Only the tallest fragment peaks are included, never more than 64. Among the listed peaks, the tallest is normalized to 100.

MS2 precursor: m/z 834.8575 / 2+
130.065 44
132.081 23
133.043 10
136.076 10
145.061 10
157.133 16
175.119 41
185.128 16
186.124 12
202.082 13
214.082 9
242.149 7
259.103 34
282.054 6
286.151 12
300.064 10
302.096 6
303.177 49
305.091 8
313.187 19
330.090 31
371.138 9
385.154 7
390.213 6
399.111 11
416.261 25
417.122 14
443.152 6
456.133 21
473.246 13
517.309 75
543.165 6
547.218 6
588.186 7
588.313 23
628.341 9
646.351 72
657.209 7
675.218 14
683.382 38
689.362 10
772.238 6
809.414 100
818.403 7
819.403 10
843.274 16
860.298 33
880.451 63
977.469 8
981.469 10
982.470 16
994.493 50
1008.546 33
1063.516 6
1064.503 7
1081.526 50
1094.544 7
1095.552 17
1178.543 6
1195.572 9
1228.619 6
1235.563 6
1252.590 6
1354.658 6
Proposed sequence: C[Pyro-carbamidomethyl]WSGNSNAYETIQR (prob. 0.75); or something unlisted (prob. 0.25)
Observed mass: 1667.700 Da
Fragment annotation: y1 (175.119), y2 (303.177), y3 (416.261), y4 (517.309), y5 (646.351), y6 (809.414), y7 (880.451), y8 (994.493), y9 (1081.526), y10 (1195.572), y11 (1252.590), b2 (330.090), b3 (417.122), b5 (588.186), b6 (675.218), b8 (860.298), y2-NH3 (286.151), y5-H2O (628.341), y8-NH3 (977.469), y9-H2O (1063.516), y9-NH3 (1064.503), y10-NH3 (1178.543), y11-NH3 (1235.563), b3-H2O (399.111), b4-H2O (456.133), b6-H2O (657.209), b7-NH3 (772.238), b8-NH3 (843.274), a2 (302.096), internal SG (145.061), internal NS (202.082), internal IQ (242.149), internal SGN (259.103), imm. Y (136.076)

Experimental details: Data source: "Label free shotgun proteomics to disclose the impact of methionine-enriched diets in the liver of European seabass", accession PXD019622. Source organism: Dicentrarchus labrax. Recorded for this sample: material: liver; time: 85 days of feeding. For digestion, trypsin was used. Mass spectrometer used: Q Exactive.